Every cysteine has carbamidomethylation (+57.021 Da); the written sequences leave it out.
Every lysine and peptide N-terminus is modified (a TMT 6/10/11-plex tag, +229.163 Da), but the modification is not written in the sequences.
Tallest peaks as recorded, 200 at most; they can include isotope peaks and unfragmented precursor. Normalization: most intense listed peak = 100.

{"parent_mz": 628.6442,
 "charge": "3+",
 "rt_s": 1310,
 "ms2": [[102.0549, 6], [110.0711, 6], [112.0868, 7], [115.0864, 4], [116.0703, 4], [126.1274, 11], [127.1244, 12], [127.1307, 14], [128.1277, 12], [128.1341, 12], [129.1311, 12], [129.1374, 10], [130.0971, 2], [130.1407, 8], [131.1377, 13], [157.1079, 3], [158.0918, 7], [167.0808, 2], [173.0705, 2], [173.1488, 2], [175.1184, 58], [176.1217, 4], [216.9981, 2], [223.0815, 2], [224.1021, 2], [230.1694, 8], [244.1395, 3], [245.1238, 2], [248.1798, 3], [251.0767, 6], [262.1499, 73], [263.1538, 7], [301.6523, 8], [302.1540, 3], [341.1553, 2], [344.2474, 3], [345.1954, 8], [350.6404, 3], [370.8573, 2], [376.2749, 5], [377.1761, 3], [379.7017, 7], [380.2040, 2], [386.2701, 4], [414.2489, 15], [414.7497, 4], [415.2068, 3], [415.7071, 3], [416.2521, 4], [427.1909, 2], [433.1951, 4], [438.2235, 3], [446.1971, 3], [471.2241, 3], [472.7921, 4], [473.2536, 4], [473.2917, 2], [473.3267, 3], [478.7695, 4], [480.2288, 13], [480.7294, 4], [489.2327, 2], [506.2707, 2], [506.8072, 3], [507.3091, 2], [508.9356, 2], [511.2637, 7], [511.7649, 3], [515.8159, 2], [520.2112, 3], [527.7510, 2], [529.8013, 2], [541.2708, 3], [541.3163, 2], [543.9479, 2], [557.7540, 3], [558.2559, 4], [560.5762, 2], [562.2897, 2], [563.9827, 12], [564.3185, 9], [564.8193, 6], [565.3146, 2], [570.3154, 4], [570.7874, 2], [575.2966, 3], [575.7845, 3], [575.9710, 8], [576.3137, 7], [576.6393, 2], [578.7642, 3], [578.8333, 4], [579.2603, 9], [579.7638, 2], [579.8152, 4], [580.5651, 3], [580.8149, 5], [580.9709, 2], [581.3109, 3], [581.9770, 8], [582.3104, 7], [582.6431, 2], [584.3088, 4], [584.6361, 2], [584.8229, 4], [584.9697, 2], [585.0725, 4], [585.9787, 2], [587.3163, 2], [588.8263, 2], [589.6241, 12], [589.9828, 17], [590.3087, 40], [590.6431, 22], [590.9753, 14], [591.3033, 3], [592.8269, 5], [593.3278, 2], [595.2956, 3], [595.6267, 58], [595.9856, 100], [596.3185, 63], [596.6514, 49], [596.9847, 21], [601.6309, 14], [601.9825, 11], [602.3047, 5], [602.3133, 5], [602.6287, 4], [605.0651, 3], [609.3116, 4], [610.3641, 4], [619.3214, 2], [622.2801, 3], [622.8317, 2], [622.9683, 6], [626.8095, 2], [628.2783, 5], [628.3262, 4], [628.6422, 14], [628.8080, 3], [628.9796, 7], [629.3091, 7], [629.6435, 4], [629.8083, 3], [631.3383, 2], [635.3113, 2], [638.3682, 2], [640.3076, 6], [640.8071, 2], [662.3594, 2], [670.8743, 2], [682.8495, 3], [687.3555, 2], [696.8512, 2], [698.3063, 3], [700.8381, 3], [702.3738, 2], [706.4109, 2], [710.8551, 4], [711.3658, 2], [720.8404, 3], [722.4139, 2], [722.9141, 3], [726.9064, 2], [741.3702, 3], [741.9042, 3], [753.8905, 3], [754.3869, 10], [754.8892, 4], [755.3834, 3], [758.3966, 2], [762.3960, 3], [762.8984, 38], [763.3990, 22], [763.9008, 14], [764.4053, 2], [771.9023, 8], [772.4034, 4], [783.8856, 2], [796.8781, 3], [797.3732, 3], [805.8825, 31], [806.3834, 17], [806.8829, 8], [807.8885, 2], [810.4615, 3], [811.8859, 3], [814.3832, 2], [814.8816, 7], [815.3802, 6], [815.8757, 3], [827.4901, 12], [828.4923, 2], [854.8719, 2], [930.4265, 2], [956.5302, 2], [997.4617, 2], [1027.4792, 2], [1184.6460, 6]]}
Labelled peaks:
- precursor-H3PO4+++, 595.9856
- y2+, 262.1499
- precursor-H3PO4+++ 13C, 596.3185
- y1+, 175.1184
- precursor-H3PO4+++ 13C2, 596.6514
- b12-H3PO4++, 762.8984
- b12-H3PO4++ 13C, 763.3990
- precursor-H3PO4+++ 13C3, 596.9847
- b6++, 414.2489
- b12-H3PO4++ 13C2, 763.9008
- reporter, 127.1307
- precursor+++, 628.6422
- reporter, 131.1377
- y8-H3PO4++, 480.2288
- reporter, 129.1311
- b6+, 827.4901
- reporter, 128.1277
- reporter, 128.1341
- reporter, 127.1244
- reporter, 126.1274
- reporter, 129.1374
- whole tag, 230.1694
- y5-H3PO4++, 301.6523
- reporter, 130.1407
- precursor+++ 13C2, 629.3091
- imm. R-NH3, 112.0868
- y2+ 13C, 263.1538
- precursor+++ 13C, 628.9796
- y1-NH3+, 158.0918
- precursor-NH3+++, 622.9683
- b9+, 1184.6460
- imm. E, 102.0549
- b9++, 592.8269
- b7++, 478.7695
- b9-NH3++, 584.3088
- y8-H3PO4++ 13C, 480.7294
- precursor+++ 13C3, 629.6435
- b6++ 13C, 414.7497
- y1+ 13C, 176.1217
- b1+, 386.2701
- b12++, 811.8859
- y4-H3PO4+, 446.1971
- y5++, 350.6404
- y8-H2O++, 520.2112
- y2-H2O+, 244.1395
- y3+, 377.1761
- y1-H2O+, 157.1079
- y13-H3PO4++, 700.8381
- y5-H3PO4++ 13C, 302.1540
- b6-NH3+, 810.4615
- b7+, 956.5302
- b10++, 670.8743
- y2-NH3+, 245.1238
- b6+ 13C, 828.4923
- b9++ 13C, 593.3278
- b12-H3PO4++ 13C3, 764.4053
- b10-NH3++, 662.3594
Match: RVGGLDEIDRS(ph)DSR (prob. 0.99)
Calculated mass: 1882.9101 Da
Mass error: +0.4 ppm
From protein: Somatostatin receptor type 2 (sstr2a, E7FDL0)
Location: 338-351
Taxon: Danio rerio

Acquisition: The analysed material came from Danio rerio. Sample details: material: liver; extract: IMAC phosphopeptide enrichment; tmt mix: wild type and elovl6 knockout livers. Digestion: trypsin. Spectra were recorded on Q Exactive Plus using HCD fragmentation.